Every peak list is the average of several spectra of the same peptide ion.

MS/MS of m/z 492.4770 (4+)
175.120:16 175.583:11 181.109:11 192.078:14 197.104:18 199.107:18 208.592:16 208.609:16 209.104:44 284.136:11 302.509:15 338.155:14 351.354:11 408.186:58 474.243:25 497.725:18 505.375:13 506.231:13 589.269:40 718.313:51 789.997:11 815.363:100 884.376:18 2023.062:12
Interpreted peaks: 175.120: y1; 474.243: y4; 589.269: y5; 718.313: y6; 209.104: b2; 815.363: b8; 408.186: b8++; 884.376: b9-H2O; 181.109: a2
Putative peptide: AHSHSHASSHLPEDNNAR (confidence 90%)
Modifications: none
Intensity explained: 63%
Residues whose order the peaks leave open: A1-H2, S3-S8, S9-P12, N15-A17

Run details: In terms of species, the sample is from Escherichia coli. The fragmentation method was HCD.